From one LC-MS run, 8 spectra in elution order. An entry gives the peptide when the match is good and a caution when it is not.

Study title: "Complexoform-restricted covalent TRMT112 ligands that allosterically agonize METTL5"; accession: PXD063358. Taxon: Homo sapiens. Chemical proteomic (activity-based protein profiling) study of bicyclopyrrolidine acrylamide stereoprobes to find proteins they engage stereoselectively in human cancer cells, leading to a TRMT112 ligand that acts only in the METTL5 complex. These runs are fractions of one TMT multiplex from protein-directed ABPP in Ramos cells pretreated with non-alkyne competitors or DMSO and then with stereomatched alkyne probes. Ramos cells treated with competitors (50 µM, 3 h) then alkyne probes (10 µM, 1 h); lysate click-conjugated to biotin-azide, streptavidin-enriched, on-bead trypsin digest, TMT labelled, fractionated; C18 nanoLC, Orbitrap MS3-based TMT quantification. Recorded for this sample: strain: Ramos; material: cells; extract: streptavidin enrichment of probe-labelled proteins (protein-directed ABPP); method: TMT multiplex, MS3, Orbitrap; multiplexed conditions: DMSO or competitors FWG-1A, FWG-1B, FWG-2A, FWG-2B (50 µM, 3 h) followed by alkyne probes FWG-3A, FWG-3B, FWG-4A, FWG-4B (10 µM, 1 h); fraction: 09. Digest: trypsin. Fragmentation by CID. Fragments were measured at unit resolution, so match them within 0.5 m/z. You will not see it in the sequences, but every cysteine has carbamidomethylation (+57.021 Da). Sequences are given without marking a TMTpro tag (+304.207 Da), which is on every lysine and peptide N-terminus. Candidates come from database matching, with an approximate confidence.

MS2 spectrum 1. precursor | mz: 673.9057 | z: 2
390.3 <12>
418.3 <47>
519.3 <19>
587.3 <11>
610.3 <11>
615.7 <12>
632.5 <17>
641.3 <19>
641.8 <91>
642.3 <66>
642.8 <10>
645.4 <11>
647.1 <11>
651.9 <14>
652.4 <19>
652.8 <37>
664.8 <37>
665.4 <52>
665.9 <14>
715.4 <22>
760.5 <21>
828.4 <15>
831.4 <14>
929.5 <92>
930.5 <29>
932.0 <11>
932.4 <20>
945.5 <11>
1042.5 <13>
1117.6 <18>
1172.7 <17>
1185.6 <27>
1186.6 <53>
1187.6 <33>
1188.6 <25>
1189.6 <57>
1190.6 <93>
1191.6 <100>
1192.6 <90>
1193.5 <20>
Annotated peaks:
587.3	y5
715.4	y6 +Q
828.4	y7 +I
929.5	y8 +T
418.3	b1 +L
519.3	b2 +T
632.5	b3 +I
760.5	b4 +Q
831.4	b5 +A
945.5	b6 +N
1172.7	b8 +LN
390.3	a1
665.4	parent-H2O²⁺
930.5	y8 13C
Peptide call: LTIQANLNR (secure)
Precursor mass error: -2.5 ppm
Backbone bonds with an ion: 7 of 8
Precursor neutral mass: 1345.797 Da
Residues whose order the peaks leave open: L7-N8

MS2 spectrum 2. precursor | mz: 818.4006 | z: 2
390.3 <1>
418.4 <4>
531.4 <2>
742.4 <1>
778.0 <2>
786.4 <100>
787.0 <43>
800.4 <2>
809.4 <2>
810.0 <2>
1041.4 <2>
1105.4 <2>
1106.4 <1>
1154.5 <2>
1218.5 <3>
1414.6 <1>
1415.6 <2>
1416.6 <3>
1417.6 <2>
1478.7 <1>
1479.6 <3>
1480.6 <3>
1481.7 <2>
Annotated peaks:
1105.4	y8
1218.5	y9 +L
418.4	b1 +L
531.4	b2 +L
390.3	a1
1106.4	y8 13C
Peptide call: LLSNMM[Oxidation]CQYR (outside chance) / LLSNM[Oxidation]MCQYR (outside chance)
The fragments leave the site open.
Precursor neutral mass: 1634.787 Da

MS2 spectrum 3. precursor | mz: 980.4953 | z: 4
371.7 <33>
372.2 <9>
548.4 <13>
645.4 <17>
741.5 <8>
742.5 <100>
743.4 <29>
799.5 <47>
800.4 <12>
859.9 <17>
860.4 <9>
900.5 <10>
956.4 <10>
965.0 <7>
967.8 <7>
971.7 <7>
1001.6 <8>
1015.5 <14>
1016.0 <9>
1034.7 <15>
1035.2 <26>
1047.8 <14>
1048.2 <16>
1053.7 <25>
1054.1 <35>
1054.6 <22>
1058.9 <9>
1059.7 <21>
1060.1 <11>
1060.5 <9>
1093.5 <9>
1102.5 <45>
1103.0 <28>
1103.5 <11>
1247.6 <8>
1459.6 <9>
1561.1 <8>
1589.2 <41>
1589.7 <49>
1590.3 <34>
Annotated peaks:
548.4	y2 +PK
645.4	y3 +P
742.5	y4 +P
371.7	y4²⁺
799.5	y5 +G
900.5	y6 +T
1001.6	y7 +T
1247.6	b9
859.9	b13²⁺
1015.5	b16²⁺ +PDV
1058.9	b17²⁺ +S
1102.5	b18²⁺ +S
1459.6	b26²⁺
1561.1	b28²⁺ +TT
1589.7	b29²⁺ +G
1093.5	b18-H2O²⁺
743.4	y4 13C
800.4	y5 13C
Peptide call: TVFSNGYSSPSMRPDVSSPPSSSSTATTGPPPK (probable)
Precursor mass error: -2.1 ppm
Backbone bonds with an ion: 11 of 32
Precursor neutral mass: 3917.952 Da
Residues whose order the peaks leave open: T1-S9, P10-R13, P14-V16, P19-A26, P32-K33

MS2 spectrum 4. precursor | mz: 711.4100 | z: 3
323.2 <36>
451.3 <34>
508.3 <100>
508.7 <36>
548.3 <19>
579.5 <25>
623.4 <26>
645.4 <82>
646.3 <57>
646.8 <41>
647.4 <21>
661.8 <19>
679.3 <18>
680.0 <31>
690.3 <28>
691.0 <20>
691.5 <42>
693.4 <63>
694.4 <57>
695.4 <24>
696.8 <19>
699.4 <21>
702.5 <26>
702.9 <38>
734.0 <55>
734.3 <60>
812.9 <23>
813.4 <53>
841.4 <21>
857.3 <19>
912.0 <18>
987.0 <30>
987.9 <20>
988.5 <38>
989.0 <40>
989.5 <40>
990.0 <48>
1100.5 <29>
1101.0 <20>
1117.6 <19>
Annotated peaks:
451.3	y1 +K
508.3	y2 +G
623.4	y3 +D
694.4	y4 +A
1117.6	y7 +IYF
646.8	b5²⁺
813.4	b8²⁺ +FAD
841.4	y5 or b9²⁺
695.4	y4 13C
Peptide call: KYDIYFADGK (secure)
Precursor mass error: -2.5 ppm
Backbone bonds with an ion: 6 of 9
Precursor neutral mass: 2131.208 Da
Residues whose order the peaks leave open: K1-D3, I4-Y5

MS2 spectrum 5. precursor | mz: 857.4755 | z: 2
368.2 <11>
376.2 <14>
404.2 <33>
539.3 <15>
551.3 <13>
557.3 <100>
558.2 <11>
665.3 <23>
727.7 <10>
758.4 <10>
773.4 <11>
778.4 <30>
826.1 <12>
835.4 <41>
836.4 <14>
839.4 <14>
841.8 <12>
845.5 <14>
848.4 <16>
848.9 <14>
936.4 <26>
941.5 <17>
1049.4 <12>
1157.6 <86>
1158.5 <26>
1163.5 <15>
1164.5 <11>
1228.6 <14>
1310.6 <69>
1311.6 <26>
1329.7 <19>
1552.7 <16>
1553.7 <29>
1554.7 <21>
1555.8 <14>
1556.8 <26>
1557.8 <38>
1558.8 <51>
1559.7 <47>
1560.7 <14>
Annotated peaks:
557.3	y5
773.4	y7 +TD
936.4	y8 +Y
1049.4	y9 +I
1163.5	y10 +N
1310.6	y11 +F
404.2	b1 +V
551.3	b2 +F
665.3	b3 +N
778.4	b4 +I
941.5	b5 +Y
1157.6	b7 +TD
1228.6	b8 +A
1329.7	b9 +T
368.2	y3-NH3
539.3	y5-H2O
376.2	a1
848.4	parent-H2O²⁺
558.2	y5 13C
1158.5	b7 13C
1164.5	y10 13C
Peptide call: VFNIYTDATPLR (secure)
Precursor mass error: -3.4 ppm
Backbone bonds with an ion: 8 of 11
Precursor neutral mass: 1712.936 Da
Residues whose order the peaks leave open: T6-D7, P10-R12

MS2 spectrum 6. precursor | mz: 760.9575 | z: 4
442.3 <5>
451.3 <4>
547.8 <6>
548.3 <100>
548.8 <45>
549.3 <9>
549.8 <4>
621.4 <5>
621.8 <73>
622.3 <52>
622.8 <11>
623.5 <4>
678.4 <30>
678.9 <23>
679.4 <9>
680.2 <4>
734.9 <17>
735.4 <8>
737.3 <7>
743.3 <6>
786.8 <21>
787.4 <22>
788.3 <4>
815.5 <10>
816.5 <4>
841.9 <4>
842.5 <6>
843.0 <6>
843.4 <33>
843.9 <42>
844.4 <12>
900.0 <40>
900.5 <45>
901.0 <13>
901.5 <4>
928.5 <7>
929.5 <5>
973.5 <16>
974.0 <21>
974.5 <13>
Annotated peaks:
451.3	y1 +K
442.3	y2²⁺ +K
548.3	y4²⁺ +PD
621.8	y5²⁺ +F
678.4	y6²⁺ +L
734.9	y7²⁺ +L
815.5	b5
928.5	b6 +I
786.8	b12²⁺
843.9	b13²⁺ +L
900.5	b14²⁺ +L
974.0	b15²⁺ +F
816.5	b5 13C
929.5	b6 13C
Peptide call: VAQLVIDSDLDVLLFPDKK (secure)
Precursor mass error: -1.1 ppm
Backbone bonds with an ion: 8 of 18
Precursor neutral mass: 3039.801 Da
Residues whose order the peaks leave open: V1-V5, D7-V12, P16-D17

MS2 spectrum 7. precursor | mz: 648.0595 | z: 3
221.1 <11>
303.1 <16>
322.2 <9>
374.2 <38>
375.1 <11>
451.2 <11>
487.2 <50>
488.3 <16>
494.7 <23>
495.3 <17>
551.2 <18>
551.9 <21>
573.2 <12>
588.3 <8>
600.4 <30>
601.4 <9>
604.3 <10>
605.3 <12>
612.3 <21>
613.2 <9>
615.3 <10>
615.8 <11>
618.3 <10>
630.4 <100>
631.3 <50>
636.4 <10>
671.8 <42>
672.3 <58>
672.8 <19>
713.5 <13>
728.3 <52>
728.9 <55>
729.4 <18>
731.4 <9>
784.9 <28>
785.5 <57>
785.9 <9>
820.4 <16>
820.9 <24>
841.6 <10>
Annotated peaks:
303.1	y2 +QR
374.2	y3 +A
487.2	y4 +I
600.4	y5 +I
713.5	y6 +L
618.3	b3 +EAL
731.4	b4 +L
551.2	b7²⁺ +QEL
615.8	b8²⁺ +Q
672.3	b9²⁺ +L
728.9	b10²⁺ +I
785.5	b11²⁺ +I
820.9	b12²⁺ +A
841.6	y7 or b5-H2O
375.1	y3 13C
488.3	y4 13C
601.4	y5 13C
Peptide call: EALLQELQLIIAQR (probable)
Precursor mass error: -0.9 ppm
Backbone bonds with an ion: 8 of 13
Precursor neutral mass: 1941.157 Da
Residues whose order the peaks leave open: E1-L3, Q5-L7, Q13-R14

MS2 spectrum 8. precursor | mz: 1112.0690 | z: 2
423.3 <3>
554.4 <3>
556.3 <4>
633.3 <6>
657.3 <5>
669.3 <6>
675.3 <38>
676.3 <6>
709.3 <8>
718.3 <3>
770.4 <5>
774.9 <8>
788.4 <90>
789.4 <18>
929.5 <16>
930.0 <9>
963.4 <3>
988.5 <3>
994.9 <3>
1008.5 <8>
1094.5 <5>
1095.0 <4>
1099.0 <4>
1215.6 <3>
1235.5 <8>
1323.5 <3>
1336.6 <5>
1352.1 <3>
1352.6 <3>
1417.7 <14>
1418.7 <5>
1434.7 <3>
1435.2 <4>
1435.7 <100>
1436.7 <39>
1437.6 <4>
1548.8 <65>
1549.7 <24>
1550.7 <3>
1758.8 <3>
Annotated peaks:
675.3	y6
788.4	y7 +L
988.5	y9 +TV
1215.6	y11 +VQ
1008.5	b5
1235.5	b7 +VQ
1336.6	b8 +T
1435.7	b9 +V
1548.8	b10 +L
1758.8	b12 +PL
657.3	y6-H2O
770.4	y7-H2O
1417.7	b9-H2O
676.3	y6 13C
789.4	y7 13C
1436.7	b9 13C
1549.7	b10 13C
Peptide call: WDESWVQTVLPLVMDT (probable)
Precursor mass error: -0.9 ppm
Backbone bonds with an ion: 6 of 15
Precursor neutral mass: 2222.123 Da
Residues whose order the peaks leave open: W1-W5, V6-Q7, P11-L12, V13-T16